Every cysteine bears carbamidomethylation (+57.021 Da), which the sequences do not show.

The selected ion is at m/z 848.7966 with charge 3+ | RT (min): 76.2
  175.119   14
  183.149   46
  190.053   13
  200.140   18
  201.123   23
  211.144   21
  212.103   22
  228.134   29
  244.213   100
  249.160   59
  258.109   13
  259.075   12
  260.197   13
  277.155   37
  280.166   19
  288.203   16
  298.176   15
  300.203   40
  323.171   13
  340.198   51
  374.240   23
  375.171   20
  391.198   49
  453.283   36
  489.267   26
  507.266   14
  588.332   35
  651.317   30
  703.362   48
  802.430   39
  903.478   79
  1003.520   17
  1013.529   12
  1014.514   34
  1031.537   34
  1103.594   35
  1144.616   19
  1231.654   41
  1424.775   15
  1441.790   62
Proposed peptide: YLNLM[+15.9949]PNKLPISLQTVDVDNIK
How sure: 99%
Alternative assignments: none
Mods: oxidation on M5; Precursor error: +0.4 ppm; Share of listed intensity explained: 81%; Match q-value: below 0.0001; Taxon: Entamoeba histolytica; Measured neutral mass: 2543.368 Da
Annotated peaks:
  175.119   14 [?]
  183.149   46 [internal-LP-CO]
  190.053   13 [?]
  200.140   18 [internal-LN-CO]
  201.123   23 [internal-IS]
  211.144   21 [internal-LP]
  212.103   22 [internal-PN]
  228.134   29 [internal-LN]
  244.213   100 [?]
  249.160   59 [a2+]
  258.109   13 [?]
  259.075   12 [?]
  260.197   13 [y2+]
  277.155   37 [b2+]
  280.166   19 [internal-PIS-H2O]
  288.203   16 [?]
  298.176   15 [internal-PIS]
  300.203   40 [?]
  323.171   13 [?]
  340.198   51 [internal-PNK]
  374.240   23 [y3+]
  375.171   20 [internal-NLM[+15.9949]]
  391.198   49 [b3+]
  453.283   36 [internal-PNKL]
  489.267   26 [y4+]
  507.266   14 [y9-H2O++]
  588.332   35 [y5+]
  651.317   30 [b5+]
  703.362   48 [y6+]
  802.430   39 [y7+]
  903.478   79 [y8+]
  1003.520   17 [?]
  1013.529   12 [y9-H2O+]
  1014.514   34 [y9-NH3+]
  1031.537   34 [y9+]
  1103.594   35 [b9+]
  1144.616   19 [y10+]
  1231.654   41 [y11+]
  1424.775   15 [y13-NH3+]
  1441.790   62 [y13+]

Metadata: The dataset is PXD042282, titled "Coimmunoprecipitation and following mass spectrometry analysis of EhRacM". Sample organism: Entamoeba histolytica HM-1:IMSS. Sample details: strain: HM-1:IMSS; material: trophozoites; genotype: empty vector (pEhEx-HA mock); treatment: DSP crosslinking; medium: BIS medium; extract: anti-HA co-immunoprecipitation eluate. Digestion protease: trypsin. Source instrument: Orbitrap Fusion Lumos.